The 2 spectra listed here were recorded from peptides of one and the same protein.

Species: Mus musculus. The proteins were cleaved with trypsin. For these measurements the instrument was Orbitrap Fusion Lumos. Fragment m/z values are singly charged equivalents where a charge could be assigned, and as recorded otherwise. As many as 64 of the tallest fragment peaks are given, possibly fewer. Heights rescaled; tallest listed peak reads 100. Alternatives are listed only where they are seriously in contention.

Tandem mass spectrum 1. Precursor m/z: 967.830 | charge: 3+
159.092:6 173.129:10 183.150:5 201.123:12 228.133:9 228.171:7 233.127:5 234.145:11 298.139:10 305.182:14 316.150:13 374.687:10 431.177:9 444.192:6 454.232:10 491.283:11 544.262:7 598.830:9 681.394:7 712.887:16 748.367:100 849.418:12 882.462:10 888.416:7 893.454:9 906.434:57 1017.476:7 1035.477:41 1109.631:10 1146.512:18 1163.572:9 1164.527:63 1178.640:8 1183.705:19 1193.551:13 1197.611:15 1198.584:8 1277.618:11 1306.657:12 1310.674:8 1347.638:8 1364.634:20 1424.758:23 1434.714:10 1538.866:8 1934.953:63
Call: VKPQLDLSIDSLDLSLEEGTPC[Carbamidomethyl]SVASK, probability 99%
Annotated peaks:
159.092 6 none
173.129 10 int LS-28
183.150 5 none
201.123 12 int LS
228.133 9 none
228.171 7 b2
233.127 5 none
234.145 11 y2
298.139 10 int DLS-18
305.182 14 y3
316.150 13 int DLS
374.687 10 y7^2
431.177 9 int DSLD
444.192 6 int PC[Carbamidomethyl]SV
454.232 10 int PQLD
491.283 11 y5
544.262 7 none
598.830 9 b11^2
681.394 7 b6
712.887 16 b13^2
748.367 100 y7
849.418 12 y8
882.462 10 none
888.416 7 none
893.454 9 none
906.434 57 y9
1017.476 7 y10-18
1035.477 41 y10
1109.631 10 b10
1146.512 18 y11-18
1163.572 9 none
1164.527 63 y11
1178.640 8 b11-18
1183.705 19 none
1193.551 13 none
1197.611 15 none
1198.584 8 none
1277.618 11 none
1306.657 12 none
1310.674 8 none
1347.638 8 none
1364.634 20 y13
1424.758 23 b13
1434.714 10 none
1538.866 8 none
1934.953 63 none

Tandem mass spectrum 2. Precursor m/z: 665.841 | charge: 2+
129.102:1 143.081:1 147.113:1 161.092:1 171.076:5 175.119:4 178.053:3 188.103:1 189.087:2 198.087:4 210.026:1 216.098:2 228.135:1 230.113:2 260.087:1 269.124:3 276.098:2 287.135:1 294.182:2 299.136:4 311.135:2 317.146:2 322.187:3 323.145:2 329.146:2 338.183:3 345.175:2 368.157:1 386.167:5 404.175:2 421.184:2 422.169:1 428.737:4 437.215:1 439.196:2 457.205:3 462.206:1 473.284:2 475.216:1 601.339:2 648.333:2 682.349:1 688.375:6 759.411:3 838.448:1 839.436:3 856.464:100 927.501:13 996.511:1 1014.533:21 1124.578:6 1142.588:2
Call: STQSAPASQANLR, probability 99%
Annotated peaks:
129.102 1 none
143.081 1 none
147.113 1 none
161.092 1 a2
171.076 5 b2-18
175.119 4 y1
178.053 3 none
188.103 1 int QS-28
189.087 2 b2
198.087 4 int QS-18
210.026 1 none
216.098 2 int QS
228.135 1 int NL
230.113 2 int TQ
260.087 1 none
269.124 3 int QSA-18
276.098 2 none
287.135 1 int QSA
294.182 2 none
299.136 4 b3-18
311.135 2 none
317.146 2 b3
322.187 3 none
323.145 2 none
329.146 2 none
338.183 3 none
345.175 2 none
368.157 1 none
386.167 5 b4-18
404.175 2 b4
421.184 2 none
422.169 1 none
428.737 4 y8^2
437.215 1 none
439.196 2 none
457.205 3 b5-18
462.206 1 none
473.284 2 y4
475.216 1 b5
601.339 2 y5
648.333 2 none
682.349 1 none
688.375 6 y6
759.411 3 y7
838.448 1 y8-18
839.436 3 y8-17
856.464 100 y8
927.501 13 y9
996.511 1 y10-18
1014.533 21 y10
1124.578 6 y11-18
1142.588 2 y11

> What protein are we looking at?
Nuclear mitotic apparatus protein 1 (Numa1, E9Q7G0).